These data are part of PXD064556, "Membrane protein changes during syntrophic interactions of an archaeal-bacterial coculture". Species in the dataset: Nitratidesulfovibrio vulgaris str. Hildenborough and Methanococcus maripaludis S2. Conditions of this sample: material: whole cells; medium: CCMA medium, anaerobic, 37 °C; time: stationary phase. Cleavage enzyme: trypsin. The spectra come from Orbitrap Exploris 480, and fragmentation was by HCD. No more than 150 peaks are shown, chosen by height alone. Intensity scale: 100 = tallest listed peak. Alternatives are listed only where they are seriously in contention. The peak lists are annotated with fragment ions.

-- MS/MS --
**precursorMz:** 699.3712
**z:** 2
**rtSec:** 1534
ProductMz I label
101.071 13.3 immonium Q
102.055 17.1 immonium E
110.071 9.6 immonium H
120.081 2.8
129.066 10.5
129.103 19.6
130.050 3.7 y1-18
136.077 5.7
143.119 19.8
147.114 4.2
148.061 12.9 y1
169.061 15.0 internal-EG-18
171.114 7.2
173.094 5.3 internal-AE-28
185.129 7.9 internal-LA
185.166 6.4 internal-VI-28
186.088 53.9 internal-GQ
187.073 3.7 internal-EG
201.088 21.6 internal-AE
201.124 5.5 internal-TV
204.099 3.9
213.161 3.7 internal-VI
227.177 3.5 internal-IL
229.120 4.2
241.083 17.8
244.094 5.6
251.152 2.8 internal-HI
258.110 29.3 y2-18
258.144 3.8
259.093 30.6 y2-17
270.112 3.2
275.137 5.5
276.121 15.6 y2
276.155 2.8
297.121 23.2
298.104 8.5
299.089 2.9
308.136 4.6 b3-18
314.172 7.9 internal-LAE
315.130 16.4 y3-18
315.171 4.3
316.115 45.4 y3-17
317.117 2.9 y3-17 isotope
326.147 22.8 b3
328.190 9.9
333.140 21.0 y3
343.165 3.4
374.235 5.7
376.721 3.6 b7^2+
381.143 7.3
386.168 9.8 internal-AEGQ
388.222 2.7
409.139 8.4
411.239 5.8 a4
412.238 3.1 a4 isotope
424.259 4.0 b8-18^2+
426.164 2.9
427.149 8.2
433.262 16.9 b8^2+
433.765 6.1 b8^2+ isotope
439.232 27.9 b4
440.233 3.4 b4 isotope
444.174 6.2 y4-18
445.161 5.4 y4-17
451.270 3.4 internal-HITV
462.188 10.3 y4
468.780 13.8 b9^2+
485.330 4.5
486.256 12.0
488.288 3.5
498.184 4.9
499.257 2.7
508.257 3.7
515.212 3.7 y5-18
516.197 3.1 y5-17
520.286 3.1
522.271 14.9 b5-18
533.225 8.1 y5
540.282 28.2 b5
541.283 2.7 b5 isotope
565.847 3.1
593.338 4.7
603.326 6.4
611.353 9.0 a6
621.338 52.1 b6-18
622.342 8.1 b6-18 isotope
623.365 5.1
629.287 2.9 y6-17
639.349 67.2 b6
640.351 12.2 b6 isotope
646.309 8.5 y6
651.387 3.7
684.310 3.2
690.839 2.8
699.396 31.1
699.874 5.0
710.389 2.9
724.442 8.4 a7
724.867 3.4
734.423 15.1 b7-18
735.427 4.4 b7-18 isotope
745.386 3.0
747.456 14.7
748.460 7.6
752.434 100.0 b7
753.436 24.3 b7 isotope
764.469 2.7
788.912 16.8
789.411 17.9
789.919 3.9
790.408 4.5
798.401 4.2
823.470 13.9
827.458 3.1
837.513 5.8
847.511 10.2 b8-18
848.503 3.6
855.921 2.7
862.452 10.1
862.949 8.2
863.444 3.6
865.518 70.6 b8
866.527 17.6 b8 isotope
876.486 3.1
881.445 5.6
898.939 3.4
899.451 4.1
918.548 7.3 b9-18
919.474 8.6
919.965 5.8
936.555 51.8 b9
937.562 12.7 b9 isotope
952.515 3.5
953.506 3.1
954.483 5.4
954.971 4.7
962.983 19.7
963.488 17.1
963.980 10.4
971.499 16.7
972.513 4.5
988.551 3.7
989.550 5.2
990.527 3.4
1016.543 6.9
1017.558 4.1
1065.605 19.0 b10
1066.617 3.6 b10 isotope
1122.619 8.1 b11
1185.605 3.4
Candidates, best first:
- TSHITVILAEGQE	confident, 99%
Mods: none
Calculated monoisotopic mass: 1396.7198 Da
Matched intensity: 65%
Bond coverage: 10 of 12
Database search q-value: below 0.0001
From protein: Large ribosomal subunit protein uL22 (rplV, Q72CH5)
Location: 100-112
Taxon: Nitratidesulfovibrio vulgaris